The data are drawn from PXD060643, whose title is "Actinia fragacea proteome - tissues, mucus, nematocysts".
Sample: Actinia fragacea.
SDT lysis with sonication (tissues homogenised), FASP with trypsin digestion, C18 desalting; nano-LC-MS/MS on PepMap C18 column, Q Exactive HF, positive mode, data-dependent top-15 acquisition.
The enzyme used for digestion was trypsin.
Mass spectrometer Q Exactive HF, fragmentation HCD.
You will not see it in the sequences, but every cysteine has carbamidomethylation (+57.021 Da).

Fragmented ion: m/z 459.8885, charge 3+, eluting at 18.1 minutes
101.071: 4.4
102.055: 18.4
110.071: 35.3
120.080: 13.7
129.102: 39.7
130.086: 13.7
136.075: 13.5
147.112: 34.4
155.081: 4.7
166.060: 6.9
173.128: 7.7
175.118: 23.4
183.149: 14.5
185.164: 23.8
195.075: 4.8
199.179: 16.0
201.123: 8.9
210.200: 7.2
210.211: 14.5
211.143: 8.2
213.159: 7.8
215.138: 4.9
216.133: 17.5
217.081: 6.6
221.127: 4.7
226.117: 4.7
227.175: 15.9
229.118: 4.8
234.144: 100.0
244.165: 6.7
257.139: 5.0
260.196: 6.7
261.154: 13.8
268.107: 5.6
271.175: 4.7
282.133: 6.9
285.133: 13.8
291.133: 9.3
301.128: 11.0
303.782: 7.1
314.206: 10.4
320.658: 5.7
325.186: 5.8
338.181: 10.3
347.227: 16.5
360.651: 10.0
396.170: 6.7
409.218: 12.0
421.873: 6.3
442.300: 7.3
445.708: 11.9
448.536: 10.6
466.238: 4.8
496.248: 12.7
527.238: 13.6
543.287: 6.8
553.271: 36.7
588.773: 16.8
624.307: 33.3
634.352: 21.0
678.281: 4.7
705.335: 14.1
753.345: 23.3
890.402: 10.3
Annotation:
y1: 175.118
y2: 338.181
y3: 409.218
y4: 496.248
y5: 553.271
y6: 624.307
y7: 753.345
y8: 890.402
y8^2: 445.708
y9^2: 527.238
y11^3: 421.873
b3: 325.186
b2-17: 195.075
imm(E): 102.055
imm(H): 110.071
imm(Y): 136.075
Peptide candidates:
1. NPIYHEAGSAYR | near certain, 99%
Elemental formula: C61H88N18O19; Calculated monoisotopic mass: 1376.6473 Da; Error: -2.6 ppm; Precursor neutral mass: 1376.644 Da; Order not shown by the fragments: P2-I3